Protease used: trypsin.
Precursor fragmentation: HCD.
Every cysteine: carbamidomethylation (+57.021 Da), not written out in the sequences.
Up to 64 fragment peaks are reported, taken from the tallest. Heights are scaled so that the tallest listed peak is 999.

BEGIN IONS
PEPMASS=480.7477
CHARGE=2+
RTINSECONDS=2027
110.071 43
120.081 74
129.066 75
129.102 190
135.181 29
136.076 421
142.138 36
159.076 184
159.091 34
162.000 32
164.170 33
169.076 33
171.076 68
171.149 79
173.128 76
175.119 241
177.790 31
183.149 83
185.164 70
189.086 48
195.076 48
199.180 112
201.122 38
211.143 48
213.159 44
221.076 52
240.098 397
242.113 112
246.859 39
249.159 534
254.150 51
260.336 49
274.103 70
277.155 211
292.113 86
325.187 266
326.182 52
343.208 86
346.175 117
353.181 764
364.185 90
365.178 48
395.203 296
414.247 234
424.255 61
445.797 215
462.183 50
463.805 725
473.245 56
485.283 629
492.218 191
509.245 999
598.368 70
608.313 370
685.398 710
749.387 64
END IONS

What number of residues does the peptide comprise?
Length: 8 residues.

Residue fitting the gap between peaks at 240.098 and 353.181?
A residue mass of 113.084, that of leucine or isoleucine (L/I), matches the observed gap of 113.083.

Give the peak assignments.
| m/z | ion |
|---|---|
| 136.076 | imm Y |
| 175.119 | y1 |
| 185.164 | int(LV-CO) |
| 213.159 | int(LV) |
| 240.098 | b2 |
| 325.187 | a3 |
| 353.181 | b3 |
| 395.203 | y3 |
| 492.218 | y4-NH3 |
| 509.245 | y4 |
| 608.313 | y5 |

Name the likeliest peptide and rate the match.
[-17.0265]-QQLVNGYR
Conf.: 99%
Alternative assignments: nothing close
Looks chimeric with: LYSIAAPAR, 2+, precursor 481.28. Ions: b2 277.155, y3 343.208, b3 364.185, y4 414.247, y5 485.283, y6 598.368, y7 685.398